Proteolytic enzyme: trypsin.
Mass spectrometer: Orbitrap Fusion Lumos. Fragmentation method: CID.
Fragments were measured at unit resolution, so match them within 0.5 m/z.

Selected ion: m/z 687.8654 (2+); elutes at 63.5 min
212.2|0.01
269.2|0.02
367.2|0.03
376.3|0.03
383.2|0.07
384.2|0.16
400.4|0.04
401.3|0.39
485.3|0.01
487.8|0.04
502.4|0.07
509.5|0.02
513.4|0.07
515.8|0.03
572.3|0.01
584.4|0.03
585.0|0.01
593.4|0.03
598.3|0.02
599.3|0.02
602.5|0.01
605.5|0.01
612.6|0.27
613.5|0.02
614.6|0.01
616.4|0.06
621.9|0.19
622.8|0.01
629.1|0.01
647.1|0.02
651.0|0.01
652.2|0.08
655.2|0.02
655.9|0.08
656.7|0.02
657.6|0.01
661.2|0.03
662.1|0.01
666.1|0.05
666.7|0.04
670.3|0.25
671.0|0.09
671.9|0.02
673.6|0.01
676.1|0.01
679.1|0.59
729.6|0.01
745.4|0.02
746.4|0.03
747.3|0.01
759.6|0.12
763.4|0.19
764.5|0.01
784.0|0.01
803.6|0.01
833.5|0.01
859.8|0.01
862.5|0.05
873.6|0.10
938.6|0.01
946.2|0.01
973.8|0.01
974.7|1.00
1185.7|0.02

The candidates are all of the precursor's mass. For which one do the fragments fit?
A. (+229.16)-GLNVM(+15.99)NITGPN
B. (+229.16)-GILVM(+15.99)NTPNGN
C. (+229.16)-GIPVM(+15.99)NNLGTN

Answer: B ((+229.16)-GILVM(+15.99)NTPNGN).

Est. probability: 99%
Assigned peaks:
401.3,y4
502.4,y5
616.4,y6
763.4,y7
862.5,y8
400.4,b2
513.4,b3
612.6,b4
759.6,b5
873.6,b6
974.7,b7
1185.7,b9
383.2,y4-H2O
384.2,y4-NH3
746.4,y7-NH3
679.1,parent-H2O(2+)
613.5,b4+i
747.3,y7-NH3+i
764.5,y7+i